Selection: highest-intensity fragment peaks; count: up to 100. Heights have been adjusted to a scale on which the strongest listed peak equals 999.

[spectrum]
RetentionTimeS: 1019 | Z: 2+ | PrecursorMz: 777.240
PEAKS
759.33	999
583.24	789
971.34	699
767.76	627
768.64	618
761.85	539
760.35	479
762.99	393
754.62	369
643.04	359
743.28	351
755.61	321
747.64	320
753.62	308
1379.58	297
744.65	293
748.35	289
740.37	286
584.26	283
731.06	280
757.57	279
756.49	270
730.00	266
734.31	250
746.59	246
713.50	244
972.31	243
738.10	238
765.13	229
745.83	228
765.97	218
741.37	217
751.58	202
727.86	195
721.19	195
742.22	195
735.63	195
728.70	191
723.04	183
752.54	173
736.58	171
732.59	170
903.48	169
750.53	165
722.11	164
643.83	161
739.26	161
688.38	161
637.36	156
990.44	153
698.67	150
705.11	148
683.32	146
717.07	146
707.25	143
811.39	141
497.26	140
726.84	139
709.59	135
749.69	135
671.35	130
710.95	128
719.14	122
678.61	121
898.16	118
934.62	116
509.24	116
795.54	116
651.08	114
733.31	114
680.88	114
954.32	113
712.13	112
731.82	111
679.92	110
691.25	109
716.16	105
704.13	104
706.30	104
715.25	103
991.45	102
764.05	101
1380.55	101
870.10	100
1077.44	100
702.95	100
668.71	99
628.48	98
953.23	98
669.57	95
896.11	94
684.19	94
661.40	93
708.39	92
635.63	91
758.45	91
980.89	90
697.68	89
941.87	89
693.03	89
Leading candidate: VGC(cam)C(cam)SSC(cam)C(cam)PC(triox)C(cam)R - 85%
PTMs: carbamidomethylation on C3, carbamidomethylation on C4, carbamidomethylation on C7, carbamidomethylation on C8, trioxidation on C10 and carbamidomethylation on C11
Explained intensity: 18%
Measured neutral mass: 1552.465 Da
Order taken from the database: V1-C4, P9-R12
Ions assigned: 583.24 is y4+; 971.34 is b8+; 767.76 is precursor-H2O++; 743.28 is y5+; 584.26 is y4+ 13C; 972.31 is b8+ 13C; 903.48 is y6+; 990.44 is y7+; 811.39 is b7+; 991.45 is y7+ 13C; 1077.44 is y8+; 953.23 is b8-H2O+

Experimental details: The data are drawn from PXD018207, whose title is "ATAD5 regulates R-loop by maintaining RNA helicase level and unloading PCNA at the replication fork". The sample was obtained from Homo sapiens. Conditions of this sample: strain: HEK293T; material: nuclear extract; extract: Strep-Tactin pull-down. enzyme=trypsin. Note that the data were acquired on Orbitrap Fusion Lumos with CID fragmentation. Fragments were measured at unit resolution, so match them within 0.5 m/z.